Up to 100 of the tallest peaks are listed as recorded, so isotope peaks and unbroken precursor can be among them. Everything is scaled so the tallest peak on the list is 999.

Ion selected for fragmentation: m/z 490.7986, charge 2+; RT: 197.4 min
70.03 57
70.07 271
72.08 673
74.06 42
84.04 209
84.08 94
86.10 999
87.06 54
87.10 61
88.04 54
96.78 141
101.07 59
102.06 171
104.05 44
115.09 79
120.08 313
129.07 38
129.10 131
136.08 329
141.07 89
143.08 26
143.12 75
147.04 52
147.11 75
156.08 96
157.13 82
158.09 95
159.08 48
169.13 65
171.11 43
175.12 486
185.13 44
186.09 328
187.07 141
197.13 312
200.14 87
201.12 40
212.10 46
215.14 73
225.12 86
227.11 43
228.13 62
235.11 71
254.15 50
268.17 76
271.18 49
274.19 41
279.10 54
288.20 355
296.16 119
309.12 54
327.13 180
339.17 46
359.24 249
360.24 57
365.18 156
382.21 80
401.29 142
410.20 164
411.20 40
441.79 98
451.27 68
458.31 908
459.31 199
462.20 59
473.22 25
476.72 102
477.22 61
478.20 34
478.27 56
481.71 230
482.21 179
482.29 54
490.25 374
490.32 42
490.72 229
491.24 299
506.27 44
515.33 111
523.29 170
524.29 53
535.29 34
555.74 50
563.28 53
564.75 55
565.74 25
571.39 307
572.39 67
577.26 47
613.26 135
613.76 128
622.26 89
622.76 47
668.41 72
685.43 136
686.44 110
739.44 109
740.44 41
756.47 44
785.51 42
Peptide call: [-17.0265]-QLANLGLLR (confidence 99%)
Formula: C44H77N13O12; Error: +1.2 ppm; Bonds covered: 7 of 8; Precursor neutral mass: 979.583 Da; Order taken from the database: Q1-L2
Peak labels: 175.12 y1 | 288.20 y2 | 401.29 y3 | 458.31 y4 | 571.39 y5 | 685.43 y6 | 756.47 y7 | 225.12 b2 | 296.16 b3 | 410.20 b4 | 523.29 b5 | 158.09 y1-NH3 | 271.18 y2-NH3 | 668.41 y6-NH3 | 739.44 y7-NH3 | 563.28 b6-NH3 | 84.04 a1 | 197.13 a2 | 268.17 a3 | 382.21 a4 | 482.29 prec-NH3^2 | 143.12 int(LG-CO) | 157.13 int(LA-CO) | 171.11 int(LG) | 185.13 int(LA) | 186.09 int(AN) | 200.14 int(NL-CO) | 228.13 int(NL) | 86.10 imm L/I | 87.06 imm N | 101.07 imm Q | 87.10 imm L/I+i | 459.31 y4+i | 524.29 b5+i | 572.39 y5+i | 686.44 y6+i | 740.44 y7-NH3+i

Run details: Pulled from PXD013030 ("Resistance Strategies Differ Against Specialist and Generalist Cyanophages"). Conditions of this sample: organism: Synechococcus; treatment: cyanophage infection. Digested with trypsin. For these measurements the instrument was Q Exactive and fragmentation was done by HCD.